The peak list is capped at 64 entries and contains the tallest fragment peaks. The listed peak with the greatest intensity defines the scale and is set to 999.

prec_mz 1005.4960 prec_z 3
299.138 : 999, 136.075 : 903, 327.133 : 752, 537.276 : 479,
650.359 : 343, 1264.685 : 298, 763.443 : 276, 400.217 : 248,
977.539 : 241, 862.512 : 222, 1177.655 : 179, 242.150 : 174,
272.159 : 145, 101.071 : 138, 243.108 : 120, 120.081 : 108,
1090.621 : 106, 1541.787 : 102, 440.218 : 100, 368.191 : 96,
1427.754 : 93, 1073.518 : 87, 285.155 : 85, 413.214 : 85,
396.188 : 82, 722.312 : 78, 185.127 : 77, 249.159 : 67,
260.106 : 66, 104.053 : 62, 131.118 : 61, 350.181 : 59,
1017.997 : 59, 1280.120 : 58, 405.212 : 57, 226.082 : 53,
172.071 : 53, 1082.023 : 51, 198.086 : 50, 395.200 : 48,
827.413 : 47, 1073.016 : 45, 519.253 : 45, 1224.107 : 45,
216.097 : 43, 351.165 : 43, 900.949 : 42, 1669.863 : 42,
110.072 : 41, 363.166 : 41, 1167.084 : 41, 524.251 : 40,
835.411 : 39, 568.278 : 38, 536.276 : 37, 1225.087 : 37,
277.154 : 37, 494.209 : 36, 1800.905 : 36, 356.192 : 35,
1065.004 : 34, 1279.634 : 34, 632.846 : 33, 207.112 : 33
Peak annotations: Q immonium (101.071) | M immonium (104.053) | H immonium (110.072) | F immonium (120.081) | Y immonium (136.075) | int(NG) (172.071) | y1 (185.127) | int(QS-H2O) (198.086) | int(QS) (216.097) | int(IQ) (242.150) | int(QN) (243.108) | int(YI-CO) (249.159) | int(MQ) (260.106) | y2 (272.159) | int(YI) (277.154) | int(NGI) (285.155) | a2 (299.138) | b2 (327.133) | int(IQN) (356.192) | int(QSF) (363.166) | y3 (400.217) | int(YIQ) (405.212) | int(IQNG) (413.214) | b3 (440.218) | int(QSFM) (494.209) | int(YIQN) (519.253) | y4 (537.276) | b4 (568.278) | y11++ (632.846) | y5 (650.359) | b6-NH3 (722.312) | y6 (763.443) | y7 (862.512) | y15++ (900.949) | y8 (977.539) | y17++ (1017.997) | y18-H2O++ (1073.016) | y18-NH3++ (1073.518) | y18++ (1082.023) | y9 (1090.621) | y20++ (1167.084) | y10 (1177.655) | y21++ (1224.107) | y11 (1264.685) | y12 (1427.754) | y13 (1541.787) | y14 (1669.863) | y15 (1800.905)
Best candidate: YYIQNGIQSFMQNYSSIDVLLHQSR(+10)
P(correct): 99%
PTMs: a heavy SILAC label on R25 | Formula: C128[13C]6H202N32[15N]4O41S | Monoisotopic mass: 3013.4632 Da | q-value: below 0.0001 | Protein: DNA-dependent protein kinase catalytic subunit (PRKDC, P78527) | Location: 3101-3125 | Observed mass: 3013.466 Da | Stretches of unproven order: G6-I7, S9-F10

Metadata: The sample comes from Homo sapiens. Recorded for this sample: strain: HEK293T; material: nuclear extract pull-down; extract: mononucleosome pull-down, in-gel digest; bait: H2AK119ub1 mononucleosome and unmodified H2A mononucleosome mixed. Proteolysis was carried out with trypsin. Fragmentation by HCD; spectra measured on Q Exactive.